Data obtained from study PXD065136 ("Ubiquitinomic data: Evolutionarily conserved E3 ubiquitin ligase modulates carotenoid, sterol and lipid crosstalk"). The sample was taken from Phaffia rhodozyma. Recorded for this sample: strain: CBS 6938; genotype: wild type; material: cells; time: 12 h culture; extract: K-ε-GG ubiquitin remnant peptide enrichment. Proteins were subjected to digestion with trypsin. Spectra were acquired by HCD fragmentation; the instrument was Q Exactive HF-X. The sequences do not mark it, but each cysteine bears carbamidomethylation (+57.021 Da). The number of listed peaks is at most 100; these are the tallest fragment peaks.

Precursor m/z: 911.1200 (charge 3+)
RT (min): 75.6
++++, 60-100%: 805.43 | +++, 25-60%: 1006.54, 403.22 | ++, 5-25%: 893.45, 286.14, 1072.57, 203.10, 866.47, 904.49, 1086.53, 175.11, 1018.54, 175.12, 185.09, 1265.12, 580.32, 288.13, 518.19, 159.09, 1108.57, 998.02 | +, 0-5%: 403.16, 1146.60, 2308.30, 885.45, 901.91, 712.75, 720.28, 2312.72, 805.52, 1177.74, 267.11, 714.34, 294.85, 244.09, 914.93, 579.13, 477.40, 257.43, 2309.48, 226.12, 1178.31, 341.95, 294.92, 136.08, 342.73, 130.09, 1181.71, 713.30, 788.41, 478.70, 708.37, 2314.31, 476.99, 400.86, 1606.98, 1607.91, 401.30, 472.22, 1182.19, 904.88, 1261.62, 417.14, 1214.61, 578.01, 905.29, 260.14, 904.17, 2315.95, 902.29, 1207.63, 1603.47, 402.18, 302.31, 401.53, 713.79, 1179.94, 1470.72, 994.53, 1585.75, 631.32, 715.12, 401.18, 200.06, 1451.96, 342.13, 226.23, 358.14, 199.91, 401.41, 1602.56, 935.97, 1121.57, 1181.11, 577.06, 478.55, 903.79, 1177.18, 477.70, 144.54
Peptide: TTTWDDPRLPSSLDQNVPQYK(gg)R, probability 99%
Molecular formula: C118H183N35O40 | Monoisotopic mass: 2730.3362 Da | Precursor mass error: +0.7 ppm | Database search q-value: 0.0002 | From protein: E3 ubiquitin-protein ligase (A0A0F7SQ62) | Position in protein: 451-472 | Taxon: Phaffia rhodozyma | Observed mass: 2730.338 Da
Annotation:
136.08 → Y immonium
159.09 → W immonium
175.11 → a2
175.12 → y1
185.09 → b2-H2O
203.10 → b2
226.12 → internal PQ
244.09 → internal DQ
260.14 → internal TW-CO
286.14 → b3-H2O
288.13 → internal TW
358.14 → internal DQN
403.16 → internal TWD
403.22 → y5++
417.14 → internal WDD
472.22 → b4-H2O
478.70 → b8-NH3++
518.19 → internal TWDD
580.32 → y3
631.32 → y9++
708.37 → y4
720.28 → b6
788.41 → y5-NH3
805.43 → y5
904.49 → y6
998.02 → y16-NH3++
1006.54 → y16++
1018.54 → y7
1086.53 → b9
1121.57 → y18++
1146.60 → y8
1214.61 → y19++
1261.62 → y9
1265.12 → y20++
1470.72 → b13
1585.75 → b14